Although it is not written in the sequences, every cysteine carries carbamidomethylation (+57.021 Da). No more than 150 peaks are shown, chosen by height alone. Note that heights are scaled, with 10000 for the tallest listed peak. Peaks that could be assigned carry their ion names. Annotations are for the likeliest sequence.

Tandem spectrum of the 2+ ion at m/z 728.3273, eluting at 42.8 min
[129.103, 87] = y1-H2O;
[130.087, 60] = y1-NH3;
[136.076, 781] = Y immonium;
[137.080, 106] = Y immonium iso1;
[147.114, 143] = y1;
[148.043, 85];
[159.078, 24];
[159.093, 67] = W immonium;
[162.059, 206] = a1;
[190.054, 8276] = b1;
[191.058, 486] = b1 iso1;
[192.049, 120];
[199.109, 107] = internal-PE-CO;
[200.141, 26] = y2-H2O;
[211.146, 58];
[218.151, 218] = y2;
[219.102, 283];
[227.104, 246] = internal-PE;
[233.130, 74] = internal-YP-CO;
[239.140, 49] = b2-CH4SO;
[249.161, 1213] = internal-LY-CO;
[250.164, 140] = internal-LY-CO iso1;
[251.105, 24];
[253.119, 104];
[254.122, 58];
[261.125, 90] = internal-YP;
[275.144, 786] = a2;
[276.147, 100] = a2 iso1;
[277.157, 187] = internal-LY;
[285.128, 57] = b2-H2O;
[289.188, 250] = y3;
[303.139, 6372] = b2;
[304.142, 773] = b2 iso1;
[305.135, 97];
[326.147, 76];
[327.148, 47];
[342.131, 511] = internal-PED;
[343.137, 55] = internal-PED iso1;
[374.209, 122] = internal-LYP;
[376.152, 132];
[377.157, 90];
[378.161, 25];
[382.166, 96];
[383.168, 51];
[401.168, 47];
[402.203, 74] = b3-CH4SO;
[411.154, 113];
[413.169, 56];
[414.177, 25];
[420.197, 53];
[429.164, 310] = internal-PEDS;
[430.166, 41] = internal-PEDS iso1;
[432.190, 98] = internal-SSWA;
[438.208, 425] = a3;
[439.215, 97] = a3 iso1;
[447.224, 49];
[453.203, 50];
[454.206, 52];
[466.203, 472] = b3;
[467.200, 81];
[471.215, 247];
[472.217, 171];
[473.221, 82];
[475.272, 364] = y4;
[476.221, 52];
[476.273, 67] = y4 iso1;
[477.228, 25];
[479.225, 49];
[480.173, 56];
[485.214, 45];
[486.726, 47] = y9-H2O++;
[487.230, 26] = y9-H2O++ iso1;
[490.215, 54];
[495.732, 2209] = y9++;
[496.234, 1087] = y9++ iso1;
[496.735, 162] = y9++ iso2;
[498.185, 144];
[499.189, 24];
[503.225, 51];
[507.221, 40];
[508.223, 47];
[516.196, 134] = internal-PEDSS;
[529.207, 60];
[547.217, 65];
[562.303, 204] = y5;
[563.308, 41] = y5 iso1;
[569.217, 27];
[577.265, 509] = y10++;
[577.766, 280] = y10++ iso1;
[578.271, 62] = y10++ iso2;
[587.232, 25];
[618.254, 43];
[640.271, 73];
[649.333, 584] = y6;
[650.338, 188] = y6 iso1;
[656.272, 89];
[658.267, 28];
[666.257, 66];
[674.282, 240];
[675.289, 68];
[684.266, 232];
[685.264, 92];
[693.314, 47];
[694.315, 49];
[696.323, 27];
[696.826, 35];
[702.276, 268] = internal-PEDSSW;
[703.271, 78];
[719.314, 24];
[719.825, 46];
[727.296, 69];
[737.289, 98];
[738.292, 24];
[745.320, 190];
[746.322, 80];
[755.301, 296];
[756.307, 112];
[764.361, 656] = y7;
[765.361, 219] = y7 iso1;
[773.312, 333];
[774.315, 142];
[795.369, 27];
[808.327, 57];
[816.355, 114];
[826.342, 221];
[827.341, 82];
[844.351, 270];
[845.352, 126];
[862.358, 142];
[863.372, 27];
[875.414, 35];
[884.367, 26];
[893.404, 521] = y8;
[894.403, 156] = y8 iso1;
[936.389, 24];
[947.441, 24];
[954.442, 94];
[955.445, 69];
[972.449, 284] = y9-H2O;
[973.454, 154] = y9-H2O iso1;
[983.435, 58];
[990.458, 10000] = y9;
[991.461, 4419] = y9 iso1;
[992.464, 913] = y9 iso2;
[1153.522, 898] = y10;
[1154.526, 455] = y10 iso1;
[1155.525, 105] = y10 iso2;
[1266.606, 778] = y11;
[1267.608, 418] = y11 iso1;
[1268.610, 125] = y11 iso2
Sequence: (+42.01)-M(+15.99)LYPEDSSWAAK
Confidence in the match: 99%
Molecular formula: C65H94N14O22S
Calculated monoisotopic mass: 1454.6388 Da
Matched intensity: 87%
Protein match: SAM pointed domain-containing Ets transcription factor (SPDEF, O95238)
Protein positions: 65-76
Organism: Homo sapiens
Precursor neutral mass: 1454.640 Da

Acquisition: The sample derives from Homo sapiens. Fragmented using HCD.